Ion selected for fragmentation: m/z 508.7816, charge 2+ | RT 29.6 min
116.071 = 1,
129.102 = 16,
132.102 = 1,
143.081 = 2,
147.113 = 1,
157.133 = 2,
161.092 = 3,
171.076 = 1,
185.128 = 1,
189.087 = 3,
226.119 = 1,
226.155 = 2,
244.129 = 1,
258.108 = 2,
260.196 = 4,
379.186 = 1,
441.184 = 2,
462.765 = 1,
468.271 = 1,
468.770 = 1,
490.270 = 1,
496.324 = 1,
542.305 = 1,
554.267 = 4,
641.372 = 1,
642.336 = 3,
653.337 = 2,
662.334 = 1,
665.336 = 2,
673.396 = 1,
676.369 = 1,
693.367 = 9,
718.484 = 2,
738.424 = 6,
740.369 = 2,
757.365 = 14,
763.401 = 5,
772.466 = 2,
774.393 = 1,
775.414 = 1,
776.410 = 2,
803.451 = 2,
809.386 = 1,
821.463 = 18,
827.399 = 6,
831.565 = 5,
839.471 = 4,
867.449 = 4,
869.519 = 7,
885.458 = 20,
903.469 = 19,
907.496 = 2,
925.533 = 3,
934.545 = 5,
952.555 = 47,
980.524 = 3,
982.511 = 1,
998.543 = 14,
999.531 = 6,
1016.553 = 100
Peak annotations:
132.10,y1
260.20,y2
379.19,b7²⁺
642.34,b6
673.40,y6
693.37,b7-CH4SO
757.37,b7
772.47,y7
821.46,b8-CH4SO
867.45,b8-H2O
869.52,y8
885.46,b8
1016.55,prec
Top candidate: M[Oxidation]PVRAADKL
Confidence: confident
Calculated monoisotopic mass: 1015.5485 Da | Precursor error: +0.2 ppm | Intensity explained: 48% | Backbone bonds with an ion: 6 of 8 | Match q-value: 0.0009 | Protein match: SNW domain-containing protein 1 (SNW1, Q13573) | Organism: Homo sapiens | Precursor neutral mass: 1015.549 Da | Stretches of unproven order: R4-A6

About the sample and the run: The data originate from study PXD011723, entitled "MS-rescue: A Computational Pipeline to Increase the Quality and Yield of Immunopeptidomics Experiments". The biological source of the sample is Homo sapiens. The peptides were not produced by a protease digestion step. Recorded on Orbitrap Fusion Lumos.